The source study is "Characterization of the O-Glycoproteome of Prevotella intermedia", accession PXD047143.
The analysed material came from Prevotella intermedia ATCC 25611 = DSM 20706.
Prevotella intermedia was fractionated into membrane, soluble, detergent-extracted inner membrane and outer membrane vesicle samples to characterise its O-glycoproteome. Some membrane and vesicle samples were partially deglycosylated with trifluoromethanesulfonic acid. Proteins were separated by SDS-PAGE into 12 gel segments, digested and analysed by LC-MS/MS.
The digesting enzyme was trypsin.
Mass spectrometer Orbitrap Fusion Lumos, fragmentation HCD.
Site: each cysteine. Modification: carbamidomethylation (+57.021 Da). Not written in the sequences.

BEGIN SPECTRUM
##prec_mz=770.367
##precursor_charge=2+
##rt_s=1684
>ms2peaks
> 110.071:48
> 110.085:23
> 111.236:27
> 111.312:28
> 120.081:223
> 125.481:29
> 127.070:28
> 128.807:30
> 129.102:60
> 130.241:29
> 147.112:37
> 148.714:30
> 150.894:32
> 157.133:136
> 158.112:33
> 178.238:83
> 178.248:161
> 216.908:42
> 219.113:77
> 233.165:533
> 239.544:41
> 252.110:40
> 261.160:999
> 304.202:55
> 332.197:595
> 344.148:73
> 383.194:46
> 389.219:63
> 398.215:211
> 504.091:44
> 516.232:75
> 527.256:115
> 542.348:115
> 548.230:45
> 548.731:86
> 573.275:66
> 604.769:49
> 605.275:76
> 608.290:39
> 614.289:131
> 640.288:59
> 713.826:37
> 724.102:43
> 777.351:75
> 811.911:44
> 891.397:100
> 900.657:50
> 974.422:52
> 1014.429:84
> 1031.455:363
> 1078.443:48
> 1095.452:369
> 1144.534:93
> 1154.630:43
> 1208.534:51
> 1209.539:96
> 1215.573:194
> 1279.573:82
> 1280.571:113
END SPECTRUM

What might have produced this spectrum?
* IFAIGM(ox)NYSEHNK [high, 99%]

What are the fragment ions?
imm(H) at 110.071, imm(F) at 120.081, y1-H2O at 129.102, y1 at 147.112, FA internal at 219.113, a2 at 233.165, HN internal at 252.110, b2 at 261.160, a3 at 304.202, b3 at 332.197, FAIG internal at 389.219, y3 at 398.215, y9-CH4SO²⁺ at 516.232, y4 at 527.256, y9²⁺ at 548.230, y10²⁺ at 604.769, y5 at 614.289, b11²⁺ at 640.288, y12²⁺ at 713.826, y6 at 777.351, y7 at 891.397, y9-CH4SO at 1031.455, y9 at 1095.452, y10-CH4SO at 1144.534, y10 at 1208.534, y11-CH4SO at 1215.573, b11 at 1279.573, b11 M+1 at 1280.571

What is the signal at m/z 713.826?
m/z 713.826 is labelled y12²⁺, which refers to the last 12 residues (FAIGMNYSEHNK), charge 2+.

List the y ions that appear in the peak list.
y1, y3, y4, y5, y6, y7, y9, y10 and y12.

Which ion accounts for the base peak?
m/z 261.160 corresponds to b2, i.e. the first 2 residues (IF), charge 1+.